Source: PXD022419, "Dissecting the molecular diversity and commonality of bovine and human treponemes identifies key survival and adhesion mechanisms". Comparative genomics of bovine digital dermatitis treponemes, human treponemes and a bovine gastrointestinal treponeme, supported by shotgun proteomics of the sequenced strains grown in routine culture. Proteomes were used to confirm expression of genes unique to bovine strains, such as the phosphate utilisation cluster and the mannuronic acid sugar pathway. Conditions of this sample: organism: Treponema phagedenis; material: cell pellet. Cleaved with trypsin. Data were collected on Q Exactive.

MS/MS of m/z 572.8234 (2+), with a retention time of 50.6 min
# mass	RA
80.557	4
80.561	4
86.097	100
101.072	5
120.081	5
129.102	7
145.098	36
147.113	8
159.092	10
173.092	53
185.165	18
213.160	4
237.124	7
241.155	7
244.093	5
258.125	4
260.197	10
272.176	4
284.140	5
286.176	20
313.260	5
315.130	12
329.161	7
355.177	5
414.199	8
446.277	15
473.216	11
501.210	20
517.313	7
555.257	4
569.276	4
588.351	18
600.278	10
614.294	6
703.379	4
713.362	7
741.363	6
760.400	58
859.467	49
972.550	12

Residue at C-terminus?
K = lysine.

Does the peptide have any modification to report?
No.

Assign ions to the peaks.
y(1) +K at 147.11, y(2) +I at 260.20, y(3) +W at 446.28, y(4) +A at 517.31, y(5) +A at 588.35, y(6) +D at 703.38, y(7) +G at 760.40, y(8) +V at 859.47, y(9) +I at 972.55, b(2) +TA at 173.09, b(3) +I at 286.18, y(1)-H2O at 129.10, a(2) at 145.10, internal IV-CO at 185.17, internal IV at 213.16, internal GDA at 244.09, internal AW at 258.13, internal GDAA at 315.13, internal AAW at 329.16, immonium L/I at 86.10, immonium W at 159.09

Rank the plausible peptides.
TAIVGDAAWIK - 0.99

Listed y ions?
y1, y2, y3, y4, y5, y6, y7, y8 and y9.

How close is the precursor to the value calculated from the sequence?
Calculation gives m/z 572.8217, hence an error of +3.0 ppm.

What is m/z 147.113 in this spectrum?
m/z 147.113 is labelled y(1), which refers to the last residue (K), charge 1+.